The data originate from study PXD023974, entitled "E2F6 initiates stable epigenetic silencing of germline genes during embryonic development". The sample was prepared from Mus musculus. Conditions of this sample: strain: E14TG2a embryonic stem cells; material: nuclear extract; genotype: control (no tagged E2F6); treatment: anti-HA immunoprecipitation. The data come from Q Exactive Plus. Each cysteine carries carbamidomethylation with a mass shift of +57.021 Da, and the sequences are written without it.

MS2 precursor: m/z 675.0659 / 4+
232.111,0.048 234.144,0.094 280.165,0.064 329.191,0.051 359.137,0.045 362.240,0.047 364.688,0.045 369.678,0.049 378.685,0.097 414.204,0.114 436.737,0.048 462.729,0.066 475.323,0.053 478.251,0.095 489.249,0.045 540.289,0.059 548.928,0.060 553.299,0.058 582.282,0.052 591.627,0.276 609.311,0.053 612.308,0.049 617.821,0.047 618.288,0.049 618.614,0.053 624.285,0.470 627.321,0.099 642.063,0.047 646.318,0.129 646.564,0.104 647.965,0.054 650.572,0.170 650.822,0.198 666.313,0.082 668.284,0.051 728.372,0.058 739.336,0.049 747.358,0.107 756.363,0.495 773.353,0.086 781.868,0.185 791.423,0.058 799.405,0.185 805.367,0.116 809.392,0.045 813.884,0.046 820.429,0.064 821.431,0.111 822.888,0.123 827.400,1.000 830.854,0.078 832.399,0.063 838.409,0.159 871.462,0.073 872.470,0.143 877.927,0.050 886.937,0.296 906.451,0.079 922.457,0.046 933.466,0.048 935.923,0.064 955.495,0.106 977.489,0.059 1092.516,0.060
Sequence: TARPNSEAPLS(ph)GSEDADDSNKLSKK
Estimated confidence: 70%
Other possibilities: TARPNSEAPLSGS(ph)EDADDSNKLSKK - 15%; TARPNSEAPLSGSEDADDS(ph)NKLSKK - 10%
Protein: Eukaryotic translation initiation factor 5B (Eif5b, Q05D44)
Position in protein: 127-151
Taxon: Mus musculus
Measured neutral mass: 2696.234 Da
Matched peaks, taking the likeliest candidate: {"b3": 329.19, "y3": 362.24, "b7-H2O++": 369.68, "b7++": 378.69, "b8++": 414.20, "b9++": 462.73, "y4": 475.32, "b5": 540.29, "y10++": 553.30, "b6-H2O": 609.31, "y17+++": 624.29, "b6": 627.32, "y18+++": 647.97, "parent-H3PO4++++": 650.57, "parent-H3PO4++++ iso1": 650.82, "a7": 728.37, "y14++": 747.36, "b7": 756.36, "y15-H3PO4++": 781.87, "a8": 799.41, "b8-H2O": 809.39, "b8": 827.40, "y15++": 830.85, "y16-H3PO4++": 838.41, "y17-H3PO4++": 886.94, "y18-H3PO4++": 922.46, "y17++": 935.92}